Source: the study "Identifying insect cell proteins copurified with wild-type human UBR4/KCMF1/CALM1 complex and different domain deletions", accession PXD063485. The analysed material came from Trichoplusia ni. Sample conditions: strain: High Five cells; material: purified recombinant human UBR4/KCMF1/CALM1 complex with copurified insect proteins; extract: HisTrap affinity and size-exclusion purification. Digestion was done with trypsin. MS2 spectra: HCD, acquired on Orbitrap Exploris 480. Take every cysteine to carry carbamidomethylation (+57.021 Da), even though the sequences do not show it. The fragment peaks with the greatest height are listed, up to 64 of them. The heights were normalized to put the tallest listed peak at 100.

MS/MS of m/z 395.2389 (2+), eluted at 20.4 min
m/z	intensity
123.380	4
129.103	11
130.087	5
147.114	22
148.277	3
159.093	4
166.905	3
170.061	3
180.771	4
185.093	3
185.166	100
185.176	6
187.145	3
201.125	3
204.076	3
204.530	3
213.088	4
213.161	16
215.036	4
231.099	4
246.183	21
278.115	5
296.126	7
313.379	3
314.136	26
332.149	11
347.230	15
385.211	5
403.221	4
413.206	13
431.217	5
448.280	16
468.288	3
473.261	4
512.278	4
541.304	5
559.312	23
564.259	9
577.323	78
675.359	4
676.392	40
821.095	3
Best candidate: LVETSLK - medium; alternatively LVETTVK - very low; alternatively IVETTVK - very low
Observed mass: 788.463 Da
Ions assigned under the best match:
a(2): 185.166
y(5): 577.323
y(6): 676.392
y(5)-H2O: 559.312
y(1): 147.114
b(2): 213.161
y(4): 448.280
y(3): 347.230
y(1)-H2O: 129.103
y(1)-NH3: 130.087
internal ETSL: 431.217
b(5)-H2O: 512.278
internal ET: 231.099
internal ET-H2O: 213.088
internal SL: 201.125